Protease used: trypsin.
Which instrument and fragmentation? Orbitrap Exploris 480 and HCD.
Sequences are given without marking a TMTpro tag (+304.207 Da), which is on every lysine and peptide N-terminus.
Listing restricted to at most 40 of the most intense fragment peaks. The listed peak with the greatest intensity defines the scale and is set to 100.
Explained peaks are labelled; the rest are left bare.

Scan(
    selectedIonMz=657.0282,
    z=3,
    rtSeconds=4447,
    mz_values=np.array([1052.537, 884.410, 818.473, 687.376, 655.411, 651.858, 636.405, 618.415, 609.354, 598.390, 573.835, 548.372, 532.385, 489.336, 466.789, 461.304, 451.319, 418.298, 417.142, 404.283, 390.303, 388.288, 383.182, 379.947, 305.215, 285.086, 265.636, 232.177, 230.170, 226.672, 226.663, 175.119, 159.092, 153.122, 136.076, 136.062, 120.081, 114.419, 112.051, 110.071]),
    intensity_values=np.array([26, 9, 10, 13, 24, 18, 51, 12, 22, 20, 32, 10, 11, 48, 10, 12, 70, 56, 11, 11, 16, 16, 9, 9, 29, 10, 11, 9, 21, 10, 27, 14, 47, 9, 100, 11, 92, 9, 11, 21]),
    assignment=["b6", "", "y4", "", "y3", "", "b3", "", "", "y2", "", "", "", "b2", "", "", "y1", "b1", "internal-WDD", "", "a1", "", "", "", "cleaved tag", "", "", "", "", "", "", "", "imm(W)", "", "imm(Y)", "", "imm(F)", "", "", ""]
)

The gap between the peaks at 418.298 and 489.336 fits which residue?
Spacing 71.038 -> alanine (A), residue mass 71.037.

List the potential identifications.
IAFWDDVYGFK
Estimated probability: 99%
Other possibilities: n/a

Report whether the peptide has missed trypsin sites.
Missed cleavages: none.

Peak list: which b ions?
b1, b2, b3 and b6.

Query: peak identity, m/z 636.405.
Peak m/z 636.405 -> b3: the first 3 residues (IAF), charge 1+.

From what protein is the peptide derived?
Protein arginine N-methyltransferase 3 (PRMT3, O60678), residues 380 to 390.